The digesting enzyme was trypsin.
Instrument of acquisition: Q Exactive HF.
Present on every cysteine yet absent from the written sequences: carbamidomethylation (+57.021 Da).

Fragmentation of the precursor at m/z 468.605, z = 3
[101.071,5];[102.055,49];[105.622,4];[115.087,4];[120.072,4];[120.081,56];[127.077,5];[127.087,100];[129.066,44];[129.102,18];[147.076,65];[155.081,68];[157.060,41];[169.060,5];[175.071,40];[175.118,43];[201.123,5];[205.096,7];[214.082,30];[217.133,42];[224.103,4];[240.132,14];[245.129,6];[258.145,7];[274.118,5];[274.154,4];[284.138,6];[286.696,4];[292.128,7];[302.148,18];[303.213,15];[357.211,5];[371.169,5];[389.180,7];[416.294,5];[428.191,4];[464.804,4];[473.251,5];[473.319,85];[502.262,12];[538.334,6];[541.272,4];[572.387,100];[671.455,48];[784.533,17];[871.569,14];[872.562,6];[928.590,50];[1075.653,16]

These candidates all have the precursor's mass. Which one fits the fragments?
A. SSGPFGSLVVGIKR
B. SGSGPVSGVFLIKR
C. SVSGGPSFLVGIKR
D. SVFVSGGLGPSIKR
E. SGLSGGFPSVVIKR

SSGPFGSLVVGIKR, choice A. The number of matched b and y ions is 14 for A, 3 for B, 6 for C, 3 for D and 4 for E.

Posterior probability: 99%
Fragment annotation: 120.08 = imm. F, 127.09 = int(GP-CO), 147.08 = a2+, 155.08 = int(GP), 157.06 = b2-H2O+, 175.07 = b2+, 175.12 = y1+, 201.12 = int(SL), 205.10 = int(FG), 214.08 = b3-H2O+, 217.13 = int(PF-CO), 240.13 = int(GSL-H2O), 245.13 = int(PF), 258.15 = int(GSL), 274.12 = int(FGS-H2O), 286.70 = y5++, 292.13 = int(FGS), 302.15 = int(GPF), 303.21 = y2+, 357.21 = int(GSLV), 389.18 = int(SGPF), 416.29 = y3+, 464.80 = y9++, 473.32 = y4+, 502.26 = int(PFGSL), 538.33 = y10++, 572.39 = y5+, 671.46 = y6+, 784.53 = y7+, 871.57 = y8+, 928.59 = y9+, 1075.65 = y10+